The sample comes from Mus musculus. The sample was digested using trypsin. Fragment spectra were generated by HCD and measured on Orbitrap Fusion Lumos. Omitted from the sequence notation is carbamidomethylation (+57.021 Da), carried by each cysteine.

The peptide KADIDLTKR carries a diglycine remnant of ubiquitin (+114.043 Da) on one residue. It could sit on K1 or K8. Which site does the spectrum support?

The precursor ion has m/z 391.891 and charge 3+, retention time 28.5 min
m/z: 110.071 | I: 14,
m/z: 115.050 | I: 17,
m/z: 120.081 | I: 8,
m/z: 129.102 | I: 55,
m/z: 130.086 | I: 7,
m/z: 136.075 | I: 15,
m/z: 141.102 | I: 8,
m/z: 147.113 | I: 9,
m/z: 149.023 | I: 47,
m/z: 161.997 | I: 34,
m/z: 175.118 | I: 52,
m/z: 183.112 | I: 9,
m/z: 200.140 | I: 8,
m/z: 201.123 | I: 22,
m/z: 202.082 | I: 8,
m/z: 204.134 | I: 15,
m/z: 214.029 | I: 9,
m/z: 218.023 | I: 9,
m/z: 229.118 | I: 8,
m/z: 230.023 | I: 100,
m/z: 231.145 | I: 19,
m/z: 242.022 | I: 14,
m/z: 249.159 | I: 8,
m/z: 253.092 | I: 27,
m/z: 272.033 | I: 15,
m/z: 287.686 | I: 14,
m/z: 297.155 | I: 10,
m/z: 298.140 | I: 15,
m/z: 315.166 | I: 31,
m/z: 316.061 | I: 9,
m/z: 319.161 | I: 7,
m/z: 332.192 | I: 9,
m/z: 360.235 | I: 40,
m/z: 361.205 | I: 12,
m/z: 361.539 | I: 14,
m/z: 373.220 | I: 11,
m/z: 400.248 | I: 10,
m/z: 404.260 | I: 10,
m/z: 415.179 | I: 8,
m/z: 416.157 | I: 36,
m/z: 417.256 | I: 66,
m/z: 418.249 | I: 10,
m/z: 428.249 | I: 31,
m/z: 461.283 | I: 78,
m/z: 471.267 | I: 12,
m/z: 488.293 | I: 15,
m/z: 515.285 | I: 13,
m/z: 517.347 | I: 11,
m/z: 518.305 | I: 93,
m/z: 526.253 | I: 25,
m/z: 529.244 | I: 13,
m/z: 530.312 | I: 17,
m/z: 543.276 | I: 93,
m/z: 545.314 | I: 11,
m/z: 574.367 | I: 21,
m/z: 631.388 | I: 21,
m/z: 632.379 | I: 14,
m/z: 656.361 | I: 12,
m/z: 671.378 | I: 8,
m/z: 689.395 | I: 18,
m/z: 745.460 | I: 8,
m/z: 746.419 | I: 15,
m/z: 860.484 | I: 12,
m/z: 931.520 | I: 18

The evidence from y2 at 417.256, y3 at 518.305 and b5 at 543.276 fits K8 and not K1. Assigned site K8: KADIDLTK[GG]R.

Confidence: high
What each peak is: y1 175.118, b2-17 183.112, b2 200.140, b3-18 297.155, b3-17 298.140, b3 315.166, int ADID 415.179, y2 417.256, b4 428.249, a5 515.285, y3 518.305, b5-17 526.253, b5 543.276, y4 631.388, b6 656.361, y5 746.419